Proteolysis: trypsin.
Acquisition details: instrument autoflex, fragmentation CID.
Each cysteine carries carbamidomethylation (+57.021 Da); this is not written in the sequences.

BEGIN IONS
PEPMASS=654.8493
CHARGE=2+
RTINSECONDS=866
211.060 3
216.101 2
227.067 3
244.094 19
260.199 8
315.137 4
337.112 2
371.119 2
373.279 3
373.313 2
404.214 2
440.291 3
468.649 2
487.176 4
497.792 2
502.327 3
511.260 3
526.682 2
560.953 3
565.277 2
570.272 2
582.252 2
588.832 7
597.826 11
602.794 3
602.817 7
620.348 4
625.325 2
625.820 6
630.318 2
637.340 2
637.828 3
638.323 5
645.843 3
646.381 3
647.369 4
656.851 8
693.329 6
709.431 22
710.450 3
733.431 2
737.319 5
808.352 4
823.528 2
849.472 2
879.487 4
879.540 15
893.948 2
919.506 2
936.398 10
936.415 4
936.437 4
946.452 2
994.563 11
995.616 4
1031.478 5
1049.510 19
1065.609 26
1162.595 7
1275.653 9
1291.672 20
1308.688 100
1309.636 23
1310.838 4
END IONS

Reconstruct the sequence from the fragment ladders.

The precursor at m/z 654.8493 with charge 2+ has a neutral mass of 1307.684 Da.

y fragments, read from the C-terminus, starting with one water and one proton (19.018):
y2 260.199: +241.181 = a gap, perhaps K + L/I
y3 373.279: +113.080 = L/I
y(n) 709.431: +336.152 = a gap that this step does not resolve
y(n) 879.540: +170.109 = a gap, perhaps A + V, or G + L/I
y(n) 994.563: +115.023 = D
y(n) 1065.609: +71.046 = A
MH+ minus the last y ion: 243.08 = a gap, perhaps D + Q, or E + N, or G + W

The b series goes from the N-terminus, and its starting value is a proton (1.007):
b2 244.094: +243.087 = a gap, perhaps D + Q, or E + N, or G + W
b(n) 487.176: +243.082 = a gap, perhaps D + Q, or E + N, or G + W
b(n) 737.319: +250.143 = a gap, perhaps H + L/I
b(n) 808.352: +71.033 = A
b(n) 936.415: +128.063 = Q
b(n) 1049.510: +113.095 = L/I
b(n) 1162.595: +113.085 = L/I
What remains between the final b ion and the whole peptide (MH+, less water)? 128.09 = K

Joining the ladders at b 487.176 and y 879.540: 57.02 = G
Joining the ladders at b 487.176 and y 709.431: 113.09 = L/I
Joining the ladders at b 737.319 and y 709.431: 137.05 = H

Combined: <243.087>ADGLHAQLLK. These steps give only the mass of each gap. Each L may be isoleucine.

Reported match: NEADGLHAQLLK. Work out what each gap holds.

The gap of 243.087 is NE, calculated 243.086.
Its calculated mass is 1307.683 Da, and the precursor gives 1307.684.

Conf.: 99%
Ions assigned: 216.101 is a2 | 227.067 is b2-NH3 | 244.094 is b2 | 260.199 is y2 | 373.279 is y3 | 487.176 is b5 | 497.792 is y9++ | 582.252 is b6-H2O | 588.832 is y11-H2O++ | 597.826 is y11++ | 645.843 is parent-H2O++ | 709.431 is y6 | 737.319 is b7 | 808.352 is b8 | 879.540 is y8 | 936.415 is b9 | 994.563 is y9 | 1031.478 is b10-H2O | 1049.510 is b10 | 1065.609 is y10 | 1162.595 is b11 | 1308.688 is parent